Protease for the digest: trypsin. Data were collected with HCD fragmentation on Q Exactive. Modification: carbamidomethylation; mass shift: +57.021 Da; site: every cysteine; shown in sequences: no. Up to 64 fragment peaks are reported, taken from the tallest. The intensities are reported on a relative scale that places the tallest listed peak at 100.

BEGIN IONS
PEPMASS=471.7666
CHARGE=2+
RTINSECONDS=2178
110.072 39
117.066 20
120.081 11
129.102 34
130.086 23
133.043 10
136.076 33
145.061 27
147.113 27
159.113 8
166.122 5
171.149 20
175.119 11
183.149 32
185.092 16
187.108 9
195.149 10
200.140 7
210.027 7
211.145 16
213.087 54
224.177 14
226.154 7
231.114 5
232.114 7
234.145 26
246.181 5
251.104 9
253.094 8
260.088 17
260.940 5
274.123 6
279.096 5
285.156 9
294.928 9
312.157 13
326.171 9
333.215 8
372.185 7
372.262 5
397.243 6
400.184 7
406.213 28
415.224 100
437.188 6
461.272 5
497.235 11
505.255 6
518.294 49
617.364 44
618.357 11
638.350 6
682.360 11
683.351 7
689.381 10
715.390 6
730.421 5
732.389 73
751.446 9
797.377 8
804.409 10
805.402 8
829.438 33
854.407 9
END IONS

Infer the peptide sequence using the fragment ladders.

The precursor at m/z 471.7666, charge 2+, has a neutral mass of 941.519 Da.

y ions read from the C-terminal end; the starting point is water plus a proton (19.018):
y1 147.113: +128.095 = K
y2 234.145: +87.032 = S
y3 333.215: +99.070 = V
y 461.272: +128.057 = a gap that may be Q, or A + G (this step gives no order)
y 518.294: +57.022 = G
y 617.364: +99.070 = V
y 732.389: +115.025 = D
y 829.438: +97.049 = P
Intact peptide (MH+) less the final y ion: 113.09 = L/I

Reading the b ions from the N-terminus, with a proton (1.007) as the start:
b2 211.145: +210.138 = a gap that may be L/I + P (this step gives no order)
b3 326.171: +115.026 = D

From these steps alone: LPDVG[128.057 Da]VSK. Read L as L or I.

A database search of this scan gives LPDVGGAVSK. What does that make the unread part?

128.057 Da is GA, whose residues add up to 128.059.
Whole peptide: calculated 941.518 Da, measured 941.519.

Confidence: secure
Interpreted peaks:
129.102: y1-18
130.086: y1-17
147.113: y1
159.113: VS-28 internal
183.149: a2
185.092: PD-28 internal
187.108: VS internal
211.145: b2
213.087: PD internal
234.145: y2
285.156: VGGA internal
312.157: PDV internal
326.171: b3
333.215: y3
415.224: y9^2
461.272: y5
497.235: PDVGGA internal
518.294: y6
617.364: y7
732.389: y8
829.438: y9